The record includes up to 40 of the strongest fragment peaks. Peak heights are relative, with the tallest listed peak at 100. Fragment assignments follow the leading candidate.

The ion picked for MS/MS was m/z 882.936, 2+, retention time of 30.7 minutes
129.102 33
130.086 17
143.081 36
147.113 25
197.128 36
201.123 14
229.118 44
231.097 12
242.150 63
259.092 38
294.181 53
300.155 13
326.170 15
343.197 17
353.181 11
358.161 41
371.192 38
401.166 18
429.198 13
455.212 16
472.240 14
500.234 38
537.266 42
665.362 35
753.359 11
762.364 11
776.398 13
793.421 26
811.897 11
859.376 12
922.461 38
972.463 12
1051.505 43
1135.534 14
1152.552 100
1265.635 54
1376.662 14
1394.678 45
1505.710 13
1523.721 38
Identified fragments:
y1 +K 147.113
y2 +F 294.181
y4 +NE 537.266
y5 +K 665.362
y6 +Q 793.421
y7 +E 922.461
y8 +E 1051.505
y9 +T 1152.552
y10 +L 1265.635
y11 +Q[Deamidated] 1394.678
y12 +E 1523.721
y12++ 762.364
y13++ +V 811.897
b2 +AA 143.081
b3 +V 242.150
b4 +E 371.192
b5 +Q[Deamidated] 500.234
y1-H2O 129.102
y1-NH3 130.086
y6-NH3 776.398
y9-NH3 1135.534
y11-H2O 1376.662
y12-H2O 1505.710
y12-H2O++ 753.359
b4-H2O 353.181
a4 343.197
a5 472.240
int. VE-CO 201.123
int. VE 229.118
int. TE 231.097
int. EQ[Deamidated] 259.092
int. AVE 300.155
int. VEQ[Deamidated] 358.161
int. AVEQ[Deamidated] 429.198
Candidate: AAVEQ[Deamidated]LTEEQKNEFK
Confidence in the match: 99%
Formula: C76H121N19O29 | Explained intensity: 90% | Protein: Troponin C, slow skeletal and cardiac muscles (TNNC1, P63316) | Protein positions: 7-21 | Order taken from the database: N12-E13

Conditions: Sample source (organism): Homo sapiens. The digesting enzyme was trypsin. The spectra were recorded with HCD fragmentation.